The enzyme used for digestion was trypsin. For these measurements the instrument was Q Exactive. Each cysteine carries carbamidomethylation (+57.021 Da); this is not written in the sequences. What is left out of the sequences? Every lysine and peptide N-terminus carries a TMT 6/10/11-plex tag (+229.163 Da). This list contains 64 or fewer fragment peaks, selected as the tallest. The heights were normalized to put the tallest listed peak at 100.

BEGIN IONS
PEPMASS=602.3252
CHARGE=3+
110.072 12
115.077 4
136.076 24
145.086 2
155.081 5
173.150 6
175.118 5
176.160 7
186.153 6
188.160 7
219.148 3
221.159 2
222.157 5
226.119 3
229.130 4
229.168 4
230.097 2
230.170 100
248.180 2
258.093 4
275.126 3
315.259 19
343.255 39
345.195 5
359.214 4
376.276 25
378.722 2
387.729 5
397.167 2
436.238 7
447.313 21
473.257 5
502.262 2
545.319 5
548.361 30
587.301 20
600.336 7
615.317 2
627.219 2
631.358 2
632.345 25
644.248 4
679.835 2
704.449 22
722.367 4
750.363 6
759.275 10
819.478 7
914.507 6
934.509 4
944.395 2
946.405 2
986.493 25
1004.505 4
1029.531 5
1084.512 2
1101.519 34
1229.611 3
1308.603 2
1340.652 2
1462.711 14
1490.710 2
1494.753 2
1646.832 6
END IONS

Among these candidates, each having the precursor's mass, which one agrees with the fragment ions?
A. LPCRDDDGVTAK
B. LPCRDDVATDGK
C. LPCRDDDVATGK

A fits best. Matched b and y ions per candidate: 14 for A, 9 for B and 11 for C.

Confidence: 0.99
Fragment matches: 376.276 y1; 447.313 y2; 548.361 y3; 704.449 y5; 819.478 y6; 934.509 y7; 1462.711 y11; 343.255 b1; 600.336 b3; 378.722 b4^2+; 436.238 b5^2+; 986.493 b6; 1101.519 b7; 679.835 b10^2+; 1340.652 b10-H2O; 315.259 a1; 230.097 int. PC-CO; 258.093 int. PC; 644.248 int. PCRDD; 759.275 int. PCRDDD; 230.170 cleaved tag